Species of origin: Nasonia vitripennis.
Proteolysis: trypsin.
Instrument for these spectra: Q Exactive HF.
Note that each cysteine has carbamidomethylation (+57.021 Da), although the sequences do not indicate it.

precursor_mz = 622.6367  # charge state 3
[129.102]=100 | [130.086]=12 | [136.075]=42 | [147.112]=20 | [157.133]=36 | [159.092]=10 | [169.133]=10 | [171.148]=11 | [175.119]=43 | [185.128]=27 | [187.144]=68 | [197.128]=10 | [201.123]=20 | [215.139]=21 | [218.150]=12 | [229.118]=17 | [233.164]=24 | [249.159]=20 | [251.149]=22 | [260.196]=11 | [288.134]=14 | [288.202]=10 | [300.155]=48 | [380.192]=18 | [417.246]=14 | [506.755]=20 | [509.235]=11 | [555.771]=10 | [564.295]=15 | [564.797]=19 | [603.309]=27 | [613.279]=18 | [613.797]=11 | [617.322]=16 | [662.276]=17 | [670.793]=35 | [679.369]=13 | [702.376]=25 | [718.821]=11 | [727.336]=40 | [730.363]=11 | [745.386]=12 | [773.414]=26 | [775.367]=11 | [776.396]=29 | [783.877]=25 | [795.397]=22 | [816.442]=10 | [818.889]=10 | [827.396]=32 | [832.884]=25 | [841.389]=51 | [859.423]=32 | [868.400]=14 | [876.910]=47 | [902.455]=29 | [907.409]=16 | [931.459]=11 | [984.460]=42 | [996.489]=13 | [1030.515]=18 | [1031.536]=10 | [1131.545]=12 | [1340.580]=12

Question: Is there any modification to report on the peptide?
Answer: No, nothing to report.

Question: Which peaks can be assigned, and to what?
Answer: y1 +R at 175.119 | y2 +L at 288.202 | y5 +EEA at 617.322 | y6 +Q at 745.386 | y7 +N at 859.423 | y8 +H at 996.489 | y9²⁺ +N at 555.771 | y10²⁺ +D at 613.279 | y11 +D at 1340.580 | y11²⁺ at 670.793 | y12²⁺ +L at 727.336 | y13²⁺ +L at 783.877 | y14²⁺ +D at 841.389 | y15²⁺ +A at 876.910 | b2 +IA at 185.128 | b3 +D at 300.155 | y11-NH3²⁺ at 662.276 | y12-NH3²⁺ at 718.821 | y13-NH3²⁺ at 775.367 | y14-NH3²⁺ at 832.884 | y15-NH3²⁺ at 868.400 | a2 at 157.133

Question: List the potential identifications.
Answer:
- IADLLDDNHNQEEALR (confidence 0.99)

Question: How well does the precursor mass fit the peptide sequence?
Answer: -1.7 ppm, based on a calculated m/z of 622.6378.